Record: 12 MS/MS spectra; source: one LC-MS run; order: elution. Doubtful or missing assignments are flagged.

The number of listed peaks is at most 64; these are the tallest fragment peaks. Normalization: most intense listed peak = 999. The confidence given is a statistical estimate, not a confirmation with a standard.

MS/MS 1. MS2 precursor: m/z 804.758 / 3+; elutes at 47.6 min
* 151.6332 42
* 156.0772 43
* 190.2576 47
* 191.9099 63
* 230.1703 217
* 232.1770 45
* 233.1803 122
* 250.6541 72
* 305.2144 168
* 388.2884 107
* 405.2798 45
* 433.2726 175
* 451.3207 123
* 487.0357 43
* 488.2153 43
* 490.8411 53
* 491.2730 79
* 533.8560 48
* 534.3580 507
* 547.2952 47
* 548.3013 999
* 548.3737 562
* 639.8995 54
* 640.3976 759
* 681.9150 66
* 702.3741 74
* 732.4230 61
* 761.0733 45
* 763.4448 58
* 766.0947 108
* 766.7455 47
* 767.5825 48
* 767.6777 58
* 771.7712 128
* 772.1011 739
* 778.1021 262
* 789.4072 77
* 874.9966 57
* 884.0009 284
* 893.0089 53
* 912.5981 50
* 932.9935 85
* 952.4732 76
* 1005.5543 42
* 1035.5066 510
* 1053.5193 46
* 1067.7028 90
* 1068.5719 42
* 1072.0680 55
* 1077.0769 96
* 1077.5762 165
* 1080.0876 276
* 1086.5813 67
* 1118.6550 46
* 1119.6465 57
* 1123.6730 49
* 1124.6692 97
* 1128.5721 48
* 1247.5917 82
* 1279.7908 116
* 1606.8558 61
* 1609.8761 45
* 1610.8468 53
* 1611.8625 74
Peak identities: 305.21: tag ion | 405.28: a1 | 433.27: b1 | 451.32: y1 | 490.84: y3 2+ | 534.36: y4 2+ | 548.30: b2 | 548.37: y2 | 640.40: y6 2+ | 681.92: y7-H3PO4 2+ | 702.37: b4 | 732.42: internal PDSK[+304.2071] | 763.44: y8-H3PO4 2+ | 772.10: precursor-H3PO4 3+ | 789.41: b5 | 884.00: y11-H3PO4 2+ | 932.99: y11 2+ | 952.47: b6 | 1035.51: b7-H3PO4 | 1067.70: y4 | 1247.59: b9-H3PO4 | 1279.79: y6 | 1606.86: y8-NH3
Sequence: [+304.2071]-QDPGSYT[+79.9663]PDSK[+304.2071]PK[+304.2071]
ID confidence: 99%

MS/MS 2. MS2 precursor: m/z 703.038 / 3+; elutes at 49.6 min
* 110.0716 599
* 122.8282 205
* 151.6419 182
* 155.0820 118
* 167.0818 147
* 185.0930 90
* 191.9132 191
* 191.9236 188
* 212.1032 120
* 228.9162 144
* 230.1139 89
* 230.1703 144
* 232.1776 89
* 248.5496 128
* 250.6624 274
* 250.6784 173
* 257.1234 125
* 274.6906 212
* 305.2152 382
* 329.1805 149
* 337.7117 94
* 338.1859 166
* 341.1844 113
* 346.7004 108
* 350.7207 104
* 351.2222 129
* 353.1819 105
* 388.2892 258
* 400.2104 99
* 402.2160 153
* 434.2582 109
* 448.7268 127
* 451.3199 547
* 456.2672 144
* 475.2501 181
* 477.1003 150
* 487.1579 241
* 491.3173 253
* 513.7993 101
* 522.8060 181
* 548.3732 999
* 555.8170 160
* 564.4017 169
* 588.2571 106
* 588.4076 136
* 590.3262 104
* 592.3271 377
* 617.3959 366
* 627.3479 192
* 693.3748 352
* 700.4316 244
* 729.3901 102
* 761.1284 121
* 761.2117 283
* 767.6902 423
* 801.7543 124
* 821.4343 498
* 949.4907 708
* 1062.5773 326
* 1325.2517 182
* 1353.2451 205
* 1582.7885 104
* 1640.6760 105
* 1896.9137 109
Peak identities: 274.69: y2 2+ | 305.22: tag ion | 434.26: b1 | 451.32: y1 | 548.37: y2 | 592.33: b3 | 617.40: y3-H3PO4 | 693.37: b4 | 821.43: b5 | 949.49: b6 | 1062.58: b7
Sequence: [+304.2071]-EGTTQQLQTTS[+79.9663]PK[+304.2071]
ID confidence: 95%

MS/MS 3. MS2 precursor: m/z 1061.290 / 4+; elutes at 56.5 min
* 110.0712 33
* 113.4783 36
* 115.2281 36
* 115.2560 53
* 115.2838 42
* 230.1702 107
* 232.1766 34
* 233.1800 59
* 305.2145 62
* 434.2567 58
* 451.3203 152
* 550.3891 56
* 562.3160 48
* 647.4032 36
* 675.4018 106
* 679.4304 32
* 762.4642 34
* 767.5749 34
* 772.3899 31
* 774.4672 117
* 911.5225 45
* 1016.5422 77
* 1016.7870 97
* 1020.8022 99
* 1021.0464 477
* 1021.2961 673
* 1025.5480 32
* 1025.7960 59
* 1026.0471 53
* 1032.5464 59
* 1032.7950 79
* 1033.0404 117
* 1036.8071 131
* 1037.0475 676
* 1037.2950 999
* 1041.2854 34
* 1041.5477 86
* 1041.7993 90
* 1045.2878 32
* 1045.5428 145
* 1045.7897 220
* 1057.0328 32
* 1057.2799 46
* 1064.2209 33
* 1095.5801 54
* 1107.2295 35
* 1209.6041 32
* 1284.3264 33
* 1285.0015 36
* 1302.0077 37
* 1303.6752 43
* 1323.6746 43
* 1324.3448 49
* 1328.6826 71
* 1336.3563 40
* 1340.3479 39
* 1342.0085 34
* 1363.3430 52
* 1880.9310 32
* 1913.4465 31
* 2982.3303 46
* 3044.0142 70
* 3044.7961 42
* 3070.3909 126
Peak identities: 110.07: H immonium | 305.21: tag ion | 434.26: b1 | 451.32: y1 | 550.39: y2 | 562.32: b3 | 647.40: a4 | 675.40: b4 | 679.43: y3 | 762.46: y4-CH4SO | 774.47: b5 | 911.52: b6 | 1045.29: precursor-CH4SO 4+ | 1045.54: precursor-CH4SO 4+ 13C | 1045.79: precursor-CH4SO 4+ 13C2 | 1057.03: precursor-NH3 4+ | 1057.28: precursor-NH3 4+ 13C | 1095.58: b8-H3PO4
Sequence: [+304.2071]-EAGIVHS[+79.9663]DAEK[+304.2071]EQEEEEQK[+304.2071]QEM[+15.9949]EVK[+304.2071]
ID confidence: 90%

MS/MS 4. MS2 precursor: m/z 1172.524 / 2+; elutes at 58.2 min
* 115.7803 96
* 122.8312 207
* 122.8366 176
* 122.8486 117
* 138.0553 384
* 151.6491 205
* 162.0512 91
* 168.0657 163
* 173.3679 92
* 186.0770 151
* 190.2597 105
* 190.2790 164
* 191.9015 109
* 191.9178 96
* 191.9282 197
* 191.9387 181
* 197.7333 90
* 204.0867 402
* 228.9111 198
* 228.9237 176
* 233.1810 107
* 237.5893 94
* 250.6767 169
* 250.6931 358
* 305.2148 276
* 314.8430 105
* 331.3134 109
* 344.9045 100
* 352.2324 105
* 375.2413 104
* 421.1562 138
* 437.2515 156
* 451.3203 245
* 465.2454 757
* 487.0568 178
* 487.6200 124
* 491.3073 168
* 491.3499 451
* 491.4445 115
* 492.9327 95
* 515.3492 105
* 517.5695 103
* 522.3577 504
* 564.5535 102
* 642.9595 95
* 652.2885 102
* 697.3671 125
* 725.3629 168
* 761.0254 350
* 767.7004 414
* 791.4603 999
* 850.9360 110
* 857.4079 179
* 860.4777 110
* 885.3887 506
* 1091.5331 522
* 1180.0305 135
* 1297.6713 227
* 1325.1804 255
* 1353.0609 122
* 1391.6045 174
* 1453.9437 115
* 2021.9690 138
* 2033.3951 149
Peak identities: 305.21: tag ion | 421.16: internal PYC[+57.0215] | 437.25: a1 | 451.32: y1 | 465.25: b1 | 522.36: y2 | 697.37: a3 | 725.36: b3 | 791.46: y5 | 860.48: y6-H3PO4 | 885.39: b4
Sequence: [+304.2071]-C[+57.0215]PYC[+57.0215]PM[+15.9949]EQS[+79.9663]PGDAK[+304.2071]
ID confidence: 99%

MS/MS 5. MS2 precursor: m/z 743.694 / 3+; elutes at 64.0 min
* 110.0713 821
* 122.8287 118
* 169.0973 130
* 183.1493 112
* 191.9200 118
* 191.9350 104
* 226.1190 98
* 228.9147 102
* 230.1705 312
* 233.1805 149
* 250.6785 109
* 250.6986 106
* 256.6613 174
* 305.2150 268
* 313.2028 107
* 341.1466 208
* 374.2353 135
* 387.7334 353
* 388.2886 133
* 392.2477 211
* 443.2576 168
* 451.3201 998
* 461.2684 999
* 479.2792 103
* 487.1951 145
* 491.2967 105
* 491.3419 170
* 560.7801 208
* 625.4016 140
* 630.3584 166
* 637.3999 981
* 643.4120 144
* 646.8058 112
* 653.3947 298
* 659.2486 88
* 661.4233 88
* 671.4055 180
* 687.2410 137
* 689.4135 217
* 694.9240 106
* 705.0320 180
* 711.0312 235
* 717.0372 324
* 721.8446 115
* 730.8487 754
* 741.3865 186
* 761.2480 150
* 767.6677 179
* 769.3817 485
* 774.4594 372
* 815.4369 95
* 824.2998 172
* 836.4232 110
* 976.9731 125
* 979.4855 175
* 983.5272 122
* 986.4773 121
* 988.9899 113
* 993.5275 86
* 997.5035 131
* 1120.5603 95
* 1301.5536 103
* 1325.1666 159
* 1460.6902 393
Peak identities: 110.07: H immonium | 169.10: internal PA | 226.12: internal PAG | 305.22: tag ion | 341.15: internal PAGD | 387.73: y3 2+ | 392.25: b1 | 451.32: y1 | 461.27: b2-H3PO4 | 560.78: y6 2+ | 637.40: y2 | 646.81: y8 2+ | 671.41: b4-H3PO4 | 711.03: precursor-H3PO4 3+ | 721.84: y10-H2O 2+ | 730.85: y10 2+ | 741.39: a4 | 769.38: b4 | 774.46: y3 | 1120.56: y6 | 1460.69: y10
Sequence: [+304.2071]-SS[+79.9663]PIPAGDC[+57.0215]GEHWK[+304.2071]
ID confidence: 95%

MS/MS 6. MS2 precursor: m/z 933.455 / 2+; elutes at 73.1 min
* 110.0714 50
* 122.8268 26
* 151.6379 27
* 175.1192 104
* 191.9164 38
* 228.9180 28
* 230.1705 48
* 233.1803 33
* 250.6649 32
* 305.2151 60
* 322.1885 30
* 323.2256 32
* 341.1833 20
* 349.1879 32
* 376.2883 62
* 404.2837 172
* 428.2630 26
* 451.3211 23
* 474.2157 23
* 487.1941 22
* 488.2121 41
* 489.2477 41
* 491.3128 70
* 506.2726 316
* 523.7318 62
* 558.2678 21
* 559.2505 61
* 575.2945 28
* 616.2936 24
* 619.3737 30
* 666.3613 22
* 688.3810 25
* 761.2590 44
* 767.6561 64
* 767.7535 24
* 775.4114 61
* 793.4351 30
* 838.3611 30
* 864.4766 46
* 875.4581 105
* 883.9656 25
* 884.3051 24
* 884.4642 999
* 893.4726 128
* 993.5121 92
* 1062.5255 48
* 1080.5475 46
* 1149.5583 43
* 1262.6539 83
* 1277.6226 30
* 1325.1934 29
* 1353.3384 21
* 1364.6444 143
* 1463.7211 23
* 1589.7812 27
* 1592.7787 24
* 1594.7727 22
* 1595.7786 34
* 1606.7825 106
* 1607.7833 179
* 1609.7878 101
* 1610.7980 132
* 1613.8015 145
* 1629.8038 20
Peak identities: 175.12: y1 | 305.22: tag ion | 322.19: y2 | 376.29: a1 | 404.28: b1 | 489.25: y4-NH3 | 491.31: b2 | 506.27: y4 | 575.29: y5-H3PO4 | 619.37: b3 | 688.38: y6-H3PO4 | 775.41: y7-H3PO4 | 793.44: b5 | 864.48: b6 | 884.46: precursor-H3PO4 2+ | 993.51: b7 | 1062.53: b8-H2O | 1080.55: b8 | 1149.56: y11-H3PO4 | 1262.65: b10-H3PO4 | 1277.62: y12-H3PO4 | 1364.64: y13-H3PO4
Sequence: [+304.2071]-VSQSSAESLS[+79.9663]PSFR
ID confidence: 99%

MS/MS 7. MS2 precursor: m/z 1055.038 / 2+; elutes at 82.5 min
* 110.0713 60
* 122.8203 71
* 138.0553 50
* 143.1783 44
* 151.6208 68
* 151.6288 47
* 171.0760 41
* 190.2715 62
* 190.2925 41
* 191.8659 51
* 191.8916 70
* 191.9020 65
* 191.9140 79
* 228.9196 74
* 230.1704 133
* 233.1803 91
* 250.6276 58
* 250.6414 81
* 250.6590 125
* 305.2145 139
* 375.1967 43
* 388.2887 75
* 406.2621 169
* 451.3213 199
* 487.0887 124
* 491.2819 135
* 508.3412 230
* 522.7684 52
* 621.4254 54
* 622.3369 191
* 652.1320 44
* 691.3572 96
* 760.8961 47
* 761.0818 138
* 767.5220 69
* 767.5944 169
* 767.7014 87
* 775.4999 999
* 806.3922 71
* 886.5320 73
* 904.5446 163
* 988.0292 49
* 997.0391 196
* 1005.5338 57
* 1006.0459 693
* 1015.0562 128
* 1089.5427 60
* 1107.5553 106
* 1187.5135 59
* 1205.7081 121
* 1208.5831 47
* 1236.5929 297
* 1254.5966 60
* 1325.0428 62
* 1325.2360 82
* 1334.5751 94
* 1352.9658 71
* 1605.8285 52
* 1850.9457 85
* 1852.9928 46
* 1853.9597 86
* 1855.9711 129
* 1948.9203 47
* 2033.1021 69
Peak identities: 305.21: tag ion | 406.26: b1 | 451.32: y1 | 508.34: y2 | 621.43: y3 | 622.34: b3 | 691.36: b4-H3PO4 | 775.50: y5 | 806.39: b5-H3PO4 | 886.53: y6-H2O | 904.54: y6 | 1006.05: precursor-H3PO4 2+ | 1107.56: b8-H3PO4 | 1187.51: b8-H2O | 1205.71: y9 | 1236.59: b9-H3PO4 | 1334.58: b9 | 1605.83: y13-H3PO4
Sequence: [+304.2071]-TTDS[+79.9663]DTSIEPGLGK[+304.2071]
ID confidence: 98%

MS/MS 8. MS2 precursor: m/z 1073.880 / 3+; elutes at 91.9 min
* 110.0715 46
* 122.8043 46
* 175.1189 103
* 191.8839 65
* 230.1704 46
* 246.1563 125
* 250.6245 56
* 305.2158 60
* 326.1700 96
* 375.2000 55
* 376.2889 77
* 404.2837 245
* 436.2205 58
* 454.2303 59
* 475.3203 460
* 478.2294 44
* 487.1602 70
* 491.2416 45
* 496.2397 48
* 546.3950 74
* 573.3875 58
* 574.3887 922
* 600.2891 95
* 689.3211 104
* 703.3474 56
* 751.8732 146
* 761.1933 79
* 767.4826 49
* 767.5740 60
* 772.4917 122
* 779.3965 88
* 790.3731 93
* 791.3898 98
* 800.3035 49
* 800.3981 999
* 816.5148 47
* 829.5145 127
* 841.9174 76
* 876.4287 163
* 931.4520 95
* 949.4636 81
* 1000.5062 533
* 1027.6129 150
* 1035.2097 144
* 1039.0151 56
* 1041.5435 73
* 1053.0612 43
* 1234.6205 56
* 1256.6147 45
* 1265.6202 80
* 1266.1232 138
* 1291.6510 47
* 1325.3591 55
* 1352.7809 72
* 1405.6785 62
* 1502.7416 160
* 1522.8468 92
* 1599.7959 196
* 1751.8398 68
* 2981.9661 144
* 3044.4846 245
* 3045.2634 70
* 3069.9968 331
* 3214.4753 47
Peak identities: 110.07: H immonium | 175.12: y1 | 246.16: y2 | 305.22: tag ion | 326.17: internal PLD | 375.20: y3 | 376.29: a1 | 404.28: b1 | 454.23: internal PTGPT | 475.32: b2 | 546.40: a3 | 574.39: b3 | 689.32: y6 | 703.35: y14 2+ | 751.87: y15 2+ | 772.49: b5 | 790.37: y7 | 791.39: y16-H2O 2+ | 800.40: y16 2+ | 829.51: b6 | 841.92: y17-H3PO4 2+ | 1000.51: y9 | 1027.61: b8 | 1234.62: y11 | 1291.65: y12 | 1352.78: b11 | 1405.68: y14 | 1502.74: y15 | 1522.85: b13-H3PO4 | 1599.80: y16
Sequence: [+304.2071]-VAVPTGPTPLDST[+79.9663]PPGGGPHPLTGQEEAR
ID confidence: 95%

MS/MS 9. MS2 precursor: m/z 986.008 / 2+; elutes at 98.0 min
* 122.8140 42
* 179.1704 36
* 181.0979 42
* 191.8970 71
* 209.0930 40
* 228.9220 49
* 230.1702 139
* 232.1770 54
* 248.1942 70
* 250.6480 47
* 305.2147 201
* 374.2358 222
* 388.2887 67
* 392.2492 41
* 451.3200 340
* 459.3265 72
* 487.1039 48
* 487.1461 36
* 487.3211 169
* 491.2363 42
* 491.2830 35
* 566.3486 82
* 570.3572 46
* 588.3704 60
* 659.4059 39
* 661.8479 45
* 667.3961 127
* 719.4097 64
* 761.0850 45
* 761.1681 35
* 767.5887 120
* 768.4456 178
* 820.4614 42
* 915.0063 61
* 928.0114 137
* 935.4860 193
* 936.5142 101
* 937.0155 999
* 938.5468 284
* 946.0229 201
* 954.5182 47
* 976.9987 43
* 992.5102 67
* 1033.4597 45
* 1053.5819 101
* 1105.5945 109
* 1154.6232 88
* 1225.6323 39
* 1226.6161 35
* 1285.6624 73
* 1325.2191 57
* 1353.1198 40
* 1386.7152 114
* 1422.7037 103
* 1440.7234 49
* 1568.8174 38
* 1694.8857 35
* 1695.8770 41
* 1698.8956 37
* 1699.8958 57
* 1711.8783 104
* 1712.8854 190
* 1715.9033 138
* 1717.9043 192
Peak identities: 305.21: tag ion | 451.32: y1 | 487.32: b2-H3PO4 | 566.35: y2 | 588.37: b3-H3PO4 | 667.40: y3 | 719.41: b4-H3PO4 | 768.45: y4 | 820.46: b5-H3PO4 | 935.49: b6-H3PO4 | 937.02: precursor-H3PO4 2+ | 938.55: y6 | 977.00: precursor-H2O 2+ | 992.51: b7-H3PO4 | 1033.46: b6 | 1053.58: y7 | 1105.59: b8-H3PO4 | 1154.62: y8 | 1285.66: y9 | 1386.72: y10 | 1422.70: b11-H3PO4
Sequence: [+304.2071]-S[+79.9663]ITMTDGLTTDK[+304.2071]
ID confidence: 95%

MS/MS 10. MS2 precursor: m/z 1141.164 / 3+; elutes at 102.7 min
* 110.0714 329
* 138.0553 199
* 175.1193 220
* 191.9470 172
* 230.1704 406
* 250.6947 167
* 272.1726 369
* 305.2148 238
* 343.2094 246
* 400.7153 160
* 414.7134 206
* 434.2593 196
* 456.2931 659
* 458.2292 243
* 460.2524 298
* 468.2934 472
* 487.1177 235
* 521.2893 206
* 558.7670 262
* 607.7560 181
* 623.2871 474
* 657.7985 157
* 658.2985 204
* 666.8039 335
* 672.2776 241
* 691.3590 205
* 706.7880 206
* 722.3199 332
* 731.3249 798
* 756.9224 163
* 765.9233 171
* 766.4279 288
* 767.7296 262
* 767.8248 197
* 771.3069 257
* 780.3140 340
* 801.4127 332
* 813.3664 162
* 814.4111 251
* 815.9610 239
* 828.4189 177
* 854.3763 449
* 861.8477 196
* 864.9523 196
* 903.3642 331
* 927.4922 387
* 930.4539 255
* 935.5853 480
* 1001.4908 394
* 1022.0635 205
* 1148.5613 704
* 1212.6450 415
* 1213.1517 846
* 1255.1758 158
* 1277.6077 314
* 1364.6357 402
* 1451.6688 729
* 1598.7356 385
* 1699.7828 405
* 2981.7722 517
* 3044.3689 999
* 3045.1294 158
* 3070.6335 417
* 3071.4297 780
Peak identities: 110.07: H immonium | 175.12: y1 | 272.17: y2 | 305.21: tag ion | 343.21: y3 | 414.71: b5-H3PO4 2+ | 456.29: y4 | 458.23: b6-H3PO4 2+ | 521.29: b2 | 558.77: b8-H3PO4 2+ | 607.76: b8 2+ | 623.29: b9-H3PO4 2+ | 666.80: b10-H3PO4 2+ | 672.28: b9 2+ | 691.36: b4-H3PO4 | 706.79: b10-H2O 2+ | 731.32: b11-H3PO4 2+ | 771.31: b11-H2O 2+ | 780.31: b11 2+ | 801.41: y7 | 828.42: b5-H3PO4 | 861.85: b12 2+ | 903.36: b13-H2O 2+ | 930.45: y8 | 1001.49: y9 | 1148.56: y10 | 1277.61: y11 | 1364.64: y12 | 1451.67: y13 | 1598.74: y14 | 1699.78: y15
Sequence: [+304.2071]-TDS[+79.9663]THSSNESEYTFSSEFAETEDIAPR
ID confidence: 45%
Not ruled out: [+304.2071]-TDST[+79.9663]HSSNESEYTFSSEFAETEDIAPR [40%]; [+304.2071]-T[+79.9663]DSTHSSNESEYTFSSEFAETEDIAPR [10%]

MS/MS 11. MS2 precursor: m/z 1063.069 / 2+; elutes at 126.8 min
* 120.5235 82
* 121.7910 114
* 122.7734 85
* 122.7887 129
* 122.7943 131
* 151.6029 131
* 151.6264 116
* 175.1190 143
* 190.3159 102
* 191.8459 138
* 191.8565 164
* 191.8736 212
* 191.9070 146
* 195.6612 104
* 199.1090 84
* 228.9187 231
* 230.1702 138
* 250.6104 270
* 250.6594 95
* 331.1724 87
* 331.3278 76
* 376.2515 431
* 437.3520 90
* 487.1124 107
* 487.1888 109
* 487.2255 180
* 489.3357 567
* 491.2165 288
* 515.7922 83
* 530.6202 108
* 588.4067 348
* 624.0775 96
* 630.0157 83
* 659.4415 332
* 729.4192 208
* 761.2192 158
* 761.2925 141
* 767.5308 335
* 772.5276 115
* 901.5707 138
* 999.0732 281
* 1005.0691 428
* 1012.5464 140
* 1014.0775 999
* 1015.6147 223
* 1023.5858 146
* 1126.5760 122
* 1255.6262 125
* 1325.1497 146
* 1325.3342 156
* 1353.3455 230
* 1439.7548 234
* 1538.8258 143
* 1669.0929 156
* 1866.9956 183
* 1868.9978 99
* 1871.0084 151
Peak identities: 175.12: y1 | 331.17: y3-H3PO4 | 376.25: b1 | 489.34: b2 | 588.41: b3 | 659.44: b4 | 729.42: y7-H3PO4 | 772.53: b5 | 901.57: b6 | 1012.55: y10-H3PO4 | 1014.08: precursor-H3PO4 2+ | 1015.61: b7 | 1126.58: y11-H3PO4 | 1255.63: y12-H3PO4 | 1439.75: y14-H3PO4 | 1538.83: y15-H3PO4
Sequence: [+304.2071]-AIVAIENPADVSVISS[+79.9663]R
ID confidence: 50%
Not ruled out: [+304.2071]-AIVAIENPADVSVIS[+79.9663]SR [40%]; [+304.2071]-AIVAIENPADVS[+79.9663]VISSR [10%]

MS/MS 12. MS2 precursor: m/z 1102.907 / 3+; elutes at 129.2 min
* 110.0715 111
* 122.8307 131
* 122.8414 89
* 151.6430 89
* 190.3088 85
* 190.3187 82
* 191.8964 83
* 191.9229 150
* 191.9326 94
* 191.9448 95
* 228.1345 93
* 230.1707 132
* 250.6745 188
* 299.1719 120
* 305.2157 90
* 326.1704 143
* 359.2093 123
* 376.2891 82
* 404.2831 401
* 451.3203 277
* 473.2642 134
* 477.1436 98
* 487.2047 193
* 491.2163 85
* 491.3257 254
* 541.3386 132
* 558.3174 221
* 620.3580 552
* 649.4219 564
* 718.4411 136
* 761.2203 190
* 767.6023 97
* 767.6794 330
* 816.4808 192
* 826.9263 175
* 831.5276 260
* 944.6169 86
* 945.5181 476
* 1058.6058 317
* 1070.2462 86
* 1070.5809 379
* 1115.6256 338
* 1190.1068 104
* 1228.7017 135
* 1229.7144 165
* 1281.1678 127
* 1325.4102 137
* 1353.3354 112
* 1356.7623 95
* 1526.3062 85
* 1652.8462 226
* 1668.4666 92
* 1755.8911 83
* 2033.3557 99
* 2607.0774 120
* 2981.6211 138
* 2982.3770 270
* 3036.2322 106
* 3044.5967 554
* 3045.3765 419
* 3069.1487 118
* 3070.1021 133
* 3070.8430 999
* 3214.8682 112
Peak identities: 110.07: H immonium | 299.17: internal GIQ | 305.22: tag ion | 326.17: internal EPV | 376.29: a1 | 404.28: b1 | 451.32: y1 | 541.34: y7-H3PO4 2+ | 620.36: b3 | 649.42: y3 | 718.44: y4-H3PO4 | 816.48: b5 | 826.93: y12-H3PO4 2+ | 831.53: y5-H3PO4 | 944.62: y6-H3PO4 | 945.52: b6 | 1058.61: b7 | 1070.25: precursor-H3PO4 3+ | 1115.63: b8 | 1228.70: b9 | 1229.71: b9 13C | 1356.76: b10 | 1652.85: y12-H3PO4
Sequence: [+304.2071]-VSEPVEIGIQVTPDEDDHLLS[+79.9663]PTK[+304.2071]
ID confidence: 99%

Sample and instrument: The sample comes from Mus musculus. Sample details: material: whole brain; time: postnatal day 21; extract: phosphopeptide immunoaffinity enrichment. Protein cleavage by trypsin. The instrument in this experiment was Orbitrap Fusion; ions were fragmented by HCD.